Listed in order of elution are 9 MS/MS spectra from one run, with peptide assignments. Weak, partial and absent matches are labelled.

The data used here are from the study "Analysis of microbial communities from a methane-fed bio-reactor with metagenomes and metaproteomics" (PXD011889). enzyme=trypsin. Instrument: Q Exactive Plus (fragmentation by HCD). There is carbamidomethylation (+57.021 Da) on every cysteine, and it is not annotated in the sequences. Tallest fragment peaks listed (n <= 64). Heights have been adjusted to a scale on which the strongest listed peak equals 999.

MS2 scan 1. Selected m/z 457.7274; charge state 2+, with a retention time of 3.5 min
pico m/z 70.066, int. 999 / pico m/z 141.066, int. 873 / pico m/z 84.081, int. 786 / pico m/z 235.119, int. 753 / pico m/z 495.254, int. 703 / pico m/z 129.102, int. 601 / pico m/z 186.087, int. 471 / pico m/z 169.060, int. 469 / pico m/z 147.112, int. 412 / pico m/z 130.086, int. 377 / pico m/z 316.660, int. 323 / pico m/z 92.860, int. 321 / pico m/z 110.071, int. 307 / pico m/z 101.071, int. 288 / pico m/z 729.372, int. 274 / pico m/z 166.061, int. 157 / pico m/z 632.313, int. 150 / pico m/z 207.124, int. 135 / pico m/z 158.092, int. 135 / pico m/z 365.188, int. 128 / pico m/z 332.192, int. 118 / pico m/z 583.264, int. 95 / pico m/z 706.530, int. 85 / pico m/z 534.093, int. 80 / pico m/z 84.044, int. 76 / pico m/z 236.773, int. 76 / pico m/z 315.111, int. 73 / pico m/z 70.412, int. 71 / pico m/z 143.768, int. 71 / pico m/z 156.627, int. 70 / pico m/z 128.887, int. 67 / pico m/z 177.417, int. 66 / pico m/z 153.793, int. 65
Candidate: ANPHYGQK 0.85
Annotated peaks:
70.066 → immonium P
84.044 → immonium Q-NH3
84.081 → immonium K-NH3
101.071 → immonium Q
110.071 → immonium H
129.102 → y1-H2O
130.086 → y1-NH3
147.112 → y1
158.092 → a2
169.060 → b2-NH3
186.087 → b2
207.124 → PH-CO internal
235.119 → PH internal
316.660 → y5++
332.192 → y3
365.188 → y6++
495.254 → y4
583.264 → b5
632.313 → y5
729.372 → y6

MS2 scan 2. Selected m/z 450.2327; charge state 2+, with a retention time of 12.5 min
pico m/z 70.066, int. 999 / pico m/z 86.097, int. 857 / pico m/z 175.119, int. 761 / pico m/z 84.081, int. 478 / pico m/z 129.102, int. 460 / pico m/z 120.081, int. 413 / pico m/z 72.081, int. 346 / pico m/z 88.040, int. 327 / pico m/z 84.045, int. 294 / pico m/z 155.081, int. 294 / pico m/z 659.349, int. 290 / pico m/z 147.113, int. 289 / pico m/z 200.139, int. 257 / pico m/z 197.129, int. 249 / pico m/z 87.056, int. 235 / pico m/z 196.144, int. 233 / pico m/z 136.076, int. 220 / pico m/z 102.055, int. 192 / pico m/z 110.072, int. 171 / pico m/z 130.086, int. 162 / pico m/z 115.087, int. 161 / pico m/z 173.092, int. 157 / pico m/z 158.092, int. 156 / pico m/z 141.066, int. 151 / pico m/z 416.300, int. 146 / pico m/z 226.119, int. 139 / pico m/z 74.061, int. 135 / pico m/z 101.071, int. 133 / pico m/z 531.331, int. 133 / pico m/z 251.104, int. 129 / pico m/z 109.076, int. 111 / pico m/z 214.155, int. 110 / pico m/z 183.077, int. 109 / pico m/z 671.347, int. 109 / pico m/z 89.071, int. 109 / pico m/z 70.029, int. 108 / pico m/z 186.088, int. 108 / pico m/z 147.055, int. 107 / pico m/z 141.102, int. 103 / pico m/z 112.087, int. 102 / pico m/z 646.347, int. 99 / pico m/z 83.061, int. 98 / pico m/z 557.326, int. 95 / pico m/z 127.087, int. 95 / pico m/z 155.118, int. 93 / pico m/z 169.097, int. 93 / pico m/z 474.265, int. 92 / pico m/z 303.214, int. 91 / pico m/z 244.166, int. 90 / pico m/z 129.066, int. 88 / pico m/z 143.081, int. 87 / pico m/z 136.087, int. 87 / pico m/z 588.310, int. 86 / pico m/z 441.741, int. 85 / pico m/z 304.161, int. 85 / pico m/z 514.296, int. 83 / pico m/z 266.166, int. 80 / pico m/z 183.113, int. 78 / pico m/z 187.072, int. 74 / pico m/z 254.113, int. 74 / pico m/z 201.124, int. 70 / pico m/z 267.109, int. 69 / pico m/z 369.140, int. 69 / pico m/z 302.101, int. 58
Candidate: [-17.0265]-QAADDLKR 0.85
Annotated peaks:
84.045 → a1
84.081 → immonium K-NH3
86.097 → immonium L/I
88.040 → immonium D
101.071 → immonium Q
112.087 → immonium R-NH3
155.081 → a2
158.092 → y1-NH3
175.119 → y1
183.077 → b2
226.119 → a3
254.113 → b3
266.166 → y4++
303.214 → y2
369.140 → b4
416.300 → y3
514.296 → y4-NH3
531.331 → y4
646.347 → y5

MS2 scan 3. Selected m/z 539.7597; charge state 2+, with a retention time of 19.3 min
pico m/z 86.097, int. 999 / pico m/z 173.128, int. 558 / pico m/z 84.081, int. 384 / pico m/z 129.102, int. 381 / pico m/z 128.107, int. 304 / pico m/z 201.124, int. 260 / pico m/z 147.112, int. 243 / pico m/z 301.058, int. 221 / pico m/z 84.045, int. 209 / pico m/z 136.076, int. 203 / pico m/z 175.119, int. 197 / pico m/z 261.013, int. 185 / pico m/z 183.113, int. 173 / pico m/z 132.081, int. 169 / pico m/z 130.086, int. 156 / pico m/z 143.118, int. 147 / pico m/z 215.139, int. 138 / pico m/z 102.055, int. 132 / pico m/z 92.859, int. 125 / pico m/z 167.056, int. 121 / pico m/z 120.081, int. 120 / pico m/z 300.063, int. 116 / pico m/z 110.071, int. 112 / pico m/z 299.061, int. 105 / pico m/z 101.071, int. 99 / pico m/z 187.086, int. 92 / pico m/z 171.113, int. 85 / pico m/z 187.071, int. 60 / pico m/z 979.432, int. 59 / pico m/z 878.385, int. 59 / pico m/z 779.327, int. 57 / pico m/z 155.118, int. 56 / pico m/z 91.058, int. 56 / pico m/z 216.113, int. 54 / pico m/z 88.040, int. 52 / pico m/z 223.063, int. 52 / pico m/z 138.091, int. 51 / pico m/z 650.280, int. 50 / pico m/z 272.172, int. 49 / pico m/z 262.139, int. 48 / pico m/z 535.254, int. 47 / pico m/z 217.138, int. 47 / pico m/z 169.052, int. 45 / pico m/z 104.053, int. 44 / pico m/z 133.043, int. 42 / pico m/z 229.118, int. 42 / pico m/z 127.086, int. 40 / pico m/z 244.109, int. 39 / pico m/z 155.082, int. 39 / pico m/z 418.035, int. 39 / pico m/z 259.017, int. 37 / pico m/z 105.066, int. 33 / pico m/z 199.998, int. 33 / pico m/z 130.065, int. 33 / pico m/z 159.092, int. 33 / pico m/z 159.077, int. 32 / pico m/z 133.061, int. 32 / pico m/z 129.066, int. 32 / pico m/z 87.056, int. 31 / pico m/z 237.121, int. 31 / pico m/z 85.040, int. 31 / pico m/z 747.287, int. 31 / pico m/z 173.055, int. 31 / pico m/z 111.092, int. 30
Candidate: VTVEDCIDK 0.95
Annotated peaks:
84.045 → immonium E-H2O
84.081 → immonium K-NH3
86.097 → immonium L/I
88.040 → immonium D
102.055 → immonium E
129.102 → y1-H2O
130.086 → y1-NH3
133.043 → immonium C(cam)
147.112 → y1
173.128 → a2
183.113 → b2-H2O
201.124 → b2
262.139 → y2
535.254 → y4
650.280 → y5
779.327 → y6
878.385 → y7
979.432 → y8

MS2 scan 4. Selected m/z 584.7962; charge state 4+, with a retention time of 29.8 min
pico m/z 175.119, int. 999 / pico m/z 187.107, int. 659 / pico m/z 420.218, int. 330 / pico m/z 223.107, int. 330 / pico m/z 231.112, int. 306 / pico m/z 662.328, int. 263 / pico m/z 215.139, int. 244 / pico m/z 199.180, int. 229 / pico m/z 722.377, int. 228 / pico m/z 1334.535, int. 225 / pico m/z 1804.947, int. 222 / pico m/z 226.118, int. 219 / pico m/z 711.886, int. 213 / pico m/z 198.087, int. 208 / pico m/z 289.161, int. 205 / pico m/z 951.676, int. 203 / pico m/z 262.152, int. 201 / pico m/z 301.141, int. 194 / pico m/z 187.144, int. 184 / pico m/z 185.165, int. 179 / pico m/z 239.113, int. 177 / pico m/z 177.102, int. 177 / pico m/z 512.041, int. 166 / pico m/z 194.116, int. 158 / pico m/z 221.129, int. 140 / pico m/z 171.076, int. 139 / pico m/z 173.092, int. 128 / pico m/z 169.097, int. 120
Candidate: not identified

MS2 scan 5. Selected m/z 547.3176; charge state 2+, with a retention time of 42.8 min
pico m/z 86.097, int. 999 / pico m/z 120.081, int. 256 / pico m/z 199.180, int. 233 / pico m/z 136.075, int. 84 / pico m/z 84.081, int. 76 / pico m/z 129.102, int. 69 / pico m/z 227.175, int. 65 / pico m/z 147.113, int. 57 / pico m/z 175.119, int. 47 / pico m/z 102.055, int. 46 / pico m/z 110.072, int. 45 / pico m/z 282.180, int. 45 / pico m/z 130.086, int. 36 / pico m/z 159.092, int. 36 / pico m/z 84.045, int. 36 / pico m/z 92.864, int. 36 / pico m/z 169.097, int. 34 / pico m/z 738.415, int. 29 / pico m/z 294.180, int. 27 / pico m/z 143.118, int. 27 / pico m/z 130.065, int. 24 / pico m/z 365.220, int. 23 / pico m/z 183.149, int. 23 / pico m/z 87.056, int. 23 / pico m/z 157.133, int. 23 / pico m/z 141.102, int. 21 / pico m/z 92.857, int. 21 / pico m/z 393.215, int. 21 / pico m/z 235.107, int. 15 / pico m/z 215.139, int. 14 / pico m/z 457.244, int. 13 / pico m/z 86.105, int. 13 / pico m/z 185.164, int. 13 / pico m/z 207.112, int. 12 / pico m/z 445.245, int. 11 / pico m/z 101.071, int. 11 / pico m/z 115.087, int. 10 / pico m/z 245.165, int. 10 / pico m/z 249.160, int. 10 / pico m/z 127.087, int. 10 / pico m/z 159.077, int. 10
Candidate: LLEPALYFK 0.30 or LIEPALYFK 0.30
Annotated peaks (top candidate):
84.045 → immonium E-H2O
84.081 → immonium K-NH3
86.097 → immonium L/I
102.055 → immonium E
120.081 → immonium F
129.102 → y1-H2O
130.086 → y1-NH3
136.075 → immonium Y
141.102 → PA-CO internal
147.113 → y1
169.097 → PA internal
199.180 → a2
227.175 → b2
282.180 → PAL internal
294.180 → y2
445.245 → PALY internal
457.244 → y3
738.415 → y6

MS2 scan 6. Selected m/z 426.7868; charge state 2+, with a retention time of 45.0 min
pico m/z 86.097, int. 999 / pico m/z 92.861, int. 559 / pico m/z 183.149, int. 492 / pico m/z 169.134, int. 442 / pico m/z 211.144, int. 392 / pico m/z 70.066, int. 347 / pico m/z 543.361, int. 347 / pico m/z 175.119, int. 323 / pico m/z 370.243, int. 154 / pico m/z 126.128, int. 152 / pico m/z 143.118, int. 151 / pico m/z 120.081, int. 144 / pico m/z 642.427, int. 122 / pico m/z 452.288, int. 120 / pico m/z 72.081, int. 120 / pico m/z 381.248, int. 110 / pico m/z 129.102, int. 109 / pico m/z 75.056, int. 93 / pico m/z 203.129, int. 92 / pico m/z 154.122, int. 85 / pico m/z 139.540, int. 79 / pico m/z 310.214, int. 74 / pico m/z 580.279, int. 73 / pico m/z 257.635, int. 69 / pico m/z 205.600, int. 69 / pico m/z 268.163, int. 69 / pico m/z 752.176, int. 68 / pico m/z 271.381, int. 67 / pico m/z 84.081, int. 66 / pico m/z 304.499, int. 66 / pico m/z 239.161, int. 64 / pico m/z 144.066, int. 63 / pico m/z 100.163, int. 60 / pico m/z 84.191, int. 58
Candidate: IPVAALLR 0.85
Annotated peaks:
70.066 → immonium P
72.081 → immonium V
86.097 → immonium L/I
175.119 → y1
183.149 → a2
211.144 → b2
268.163 → PVA internal
310.214 → b3
370.243 → y7++
381.248 → b4
452.288 → b5
543.361 → y5
642.427 → y6

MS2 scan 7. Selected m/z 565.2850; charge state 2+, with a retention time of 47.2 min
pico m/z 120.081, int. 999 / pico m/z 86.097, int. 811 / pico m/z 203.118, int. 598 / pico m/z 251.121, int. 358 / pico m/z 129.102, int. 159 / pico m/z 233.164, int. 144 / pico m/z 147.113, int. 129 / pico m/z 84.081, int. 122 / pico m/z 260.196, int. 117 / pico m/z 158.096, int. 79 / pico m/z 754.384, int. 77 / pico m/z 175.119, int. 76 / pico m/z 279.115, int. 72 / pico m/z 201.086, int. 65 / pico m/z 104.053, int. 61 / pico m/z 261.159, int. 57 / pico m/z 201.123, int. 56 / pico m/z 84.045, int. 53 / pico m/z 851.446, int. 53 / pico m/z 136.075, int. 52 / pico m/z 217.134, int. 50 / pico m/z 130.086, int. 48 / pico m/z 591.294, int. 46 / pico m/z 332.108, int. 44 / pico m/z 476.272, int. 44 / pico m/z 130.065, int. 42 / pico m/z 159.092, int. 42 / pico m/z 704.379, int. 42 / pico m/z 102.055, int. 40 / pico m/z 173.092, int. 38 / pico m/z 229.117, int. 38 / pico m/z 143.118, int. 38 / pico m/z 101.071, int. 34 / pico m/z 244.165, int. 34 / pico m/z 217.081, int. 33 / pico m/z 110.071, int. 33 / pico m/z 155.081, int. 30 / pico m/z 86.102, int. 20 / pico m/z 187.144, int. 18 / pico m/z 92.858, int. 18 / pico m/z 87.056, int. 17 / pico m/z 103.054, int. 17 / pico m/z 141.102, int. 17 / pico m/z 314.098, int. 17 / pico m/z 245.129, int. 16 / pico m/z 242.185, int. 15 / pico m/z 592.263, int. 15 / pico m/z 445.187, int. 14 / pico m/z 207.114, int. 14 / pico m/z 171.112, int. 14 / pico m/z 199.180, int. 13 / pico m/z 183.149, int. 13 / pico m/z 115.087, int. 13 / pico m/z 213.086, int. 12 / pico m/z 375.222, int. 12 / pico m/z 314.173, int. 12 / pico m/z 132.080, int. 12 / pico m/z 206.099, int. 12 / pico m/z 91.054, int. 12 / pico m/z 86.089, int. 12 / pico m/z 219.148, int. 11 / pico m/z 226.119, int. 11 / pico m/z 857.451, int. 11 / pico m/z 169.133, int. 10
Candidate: FMFLDTDLK 0.95
Annotated peaks:
84.081 → immonium K-NH3
86.097 → immonium L/I
104.053 → immonium M
120.081 → immonium F
129.102 → y1-H2O
130.086 → y1-NH3
147.113 → y1
201.123 → LD-CO internal
217.081 → DT internal
229.117 → LD internal
233.164 → FL-CO internal
242.185 → y2-H2O
251.121 → a2
260.196 → y2
261.159 → FL internal
279.115 → b2
314.098 → DTD-H2O internal
332.108 → DTD internal
375.222 → y3
476.272 → y4
591.294 → y5
704.379 → y6
851.446 → y7

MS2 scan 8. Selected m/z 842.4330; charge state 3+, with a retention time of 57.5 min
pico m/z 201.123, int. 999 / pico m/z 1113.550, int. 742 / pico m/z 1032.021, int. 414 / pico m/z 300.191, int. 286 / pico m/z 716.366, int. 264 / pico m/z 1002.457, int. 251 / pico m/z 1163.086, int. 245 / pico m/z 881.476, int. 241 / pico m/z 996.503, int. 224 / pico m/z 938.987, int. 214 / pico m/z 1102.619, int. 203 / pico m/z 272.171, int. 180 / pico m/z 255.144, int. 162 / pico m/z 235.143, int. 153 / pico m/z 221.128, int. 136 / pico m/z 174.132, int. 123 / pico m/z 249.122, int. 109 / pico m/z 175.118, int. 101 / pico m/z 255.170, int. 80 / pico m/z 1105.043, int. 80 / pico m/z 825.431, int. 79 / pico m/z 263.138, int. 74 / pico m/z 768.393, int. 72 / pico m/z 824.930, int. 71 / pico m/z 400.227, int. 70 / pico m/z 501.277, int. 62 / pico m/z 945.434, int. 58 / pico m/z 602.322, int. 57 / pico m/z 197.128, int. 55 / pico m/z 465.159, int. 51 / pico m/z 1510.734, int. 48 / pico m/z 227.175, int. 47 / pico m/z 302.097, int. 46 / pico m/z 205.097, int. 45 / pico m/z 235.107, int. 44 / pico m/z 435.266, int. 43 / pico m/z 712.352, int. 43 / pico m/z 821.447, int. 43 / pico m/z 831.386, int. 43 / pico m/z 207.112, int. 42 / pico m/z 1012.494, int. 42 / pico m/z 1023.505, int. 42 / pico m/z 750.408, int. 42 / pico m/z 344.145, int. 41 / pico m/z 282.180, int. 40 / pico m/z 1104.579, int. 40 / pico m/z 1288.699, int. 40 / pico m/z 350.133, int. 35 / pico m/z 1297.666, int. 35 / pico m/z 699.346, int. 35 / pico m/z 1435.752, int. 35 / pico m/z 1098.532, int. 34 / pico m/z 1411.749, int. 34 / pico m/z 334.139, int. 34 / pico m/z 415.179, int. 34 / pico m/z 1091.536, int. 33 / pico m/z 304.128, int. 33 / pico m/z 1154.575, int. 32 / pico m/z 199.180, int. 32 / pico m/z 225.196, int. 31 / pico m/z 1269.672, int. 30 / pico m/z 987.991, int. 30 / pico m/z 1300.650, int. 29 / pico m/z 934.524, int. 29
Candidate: no peptide assigned

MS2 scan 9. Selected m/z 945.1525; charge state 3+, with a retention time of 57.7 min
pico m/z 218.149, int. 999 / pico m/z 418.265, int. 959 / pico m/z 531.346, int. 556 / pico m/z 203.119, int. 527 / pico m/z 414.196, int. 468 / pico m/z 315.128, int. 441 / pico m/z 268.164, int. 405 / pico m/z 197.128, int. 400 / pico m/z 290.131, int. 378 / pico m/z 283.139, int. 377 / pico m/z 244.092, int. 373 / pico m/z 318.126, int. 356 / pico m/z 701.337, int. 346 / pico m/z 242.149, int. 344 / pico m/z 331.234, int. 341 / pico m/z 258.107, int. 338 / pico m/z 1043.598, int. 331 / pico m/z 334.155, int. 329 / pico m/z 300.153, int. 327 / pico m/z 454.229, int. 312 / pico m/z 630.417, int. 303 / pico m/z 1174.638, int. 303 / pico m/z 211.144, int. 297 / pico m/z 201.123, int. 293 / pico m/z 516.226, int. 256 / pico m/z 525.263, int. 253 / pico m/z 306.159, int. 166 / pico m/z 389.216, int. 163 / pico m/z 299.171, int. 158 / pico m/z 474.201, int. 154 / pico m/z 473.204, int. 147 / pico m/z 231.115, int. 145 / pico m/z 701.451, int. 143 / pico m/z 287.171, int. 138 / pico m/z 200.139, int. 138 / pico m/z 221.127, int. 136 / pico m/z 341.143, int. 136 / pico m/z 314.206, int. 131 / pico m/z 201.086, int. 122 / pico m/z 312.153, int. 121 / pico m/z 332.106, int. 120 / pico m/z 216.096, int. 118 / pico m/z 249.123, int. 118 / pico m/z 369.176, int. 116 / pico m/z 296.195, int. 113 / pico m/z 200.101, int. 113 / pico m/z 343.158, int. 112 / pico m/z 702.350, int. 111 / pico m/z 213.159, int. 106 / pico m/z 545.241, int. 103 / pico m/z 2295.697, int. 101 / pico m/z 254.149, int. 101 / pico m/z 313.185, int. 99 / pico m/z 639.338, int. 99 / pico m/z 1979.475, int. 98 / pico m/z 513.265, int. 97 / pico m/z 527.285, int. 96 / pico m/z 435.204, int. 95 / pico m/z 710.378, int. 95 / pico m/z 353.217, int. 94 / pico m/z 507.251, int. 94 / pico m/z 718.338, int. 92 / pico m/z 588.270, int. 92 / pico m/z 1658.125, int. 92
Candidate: LSDDAGKPLAGEATFWMVDQAVLSLAK 0.90
Annotated peaks:
200.139 → y2-H2O
201.123 → b2
218.149 → y2
242.149 → LAG internal
244.092 → DAG internal
258.107 → AGE internal
299.171 → QAV internal
314.206 → y3-NH3
315.128 → DQA internal
331.234 → y3
343.158 → VDQ internal
414.196 → VDQA internal
418.265 → y4
435.204 → TFW internal
474.201 → MVDQ internal
513.265 → b11++
531.346 → y5
630.417 → y6
701.451 → y7
1043.598 → y10
1174.638 → y11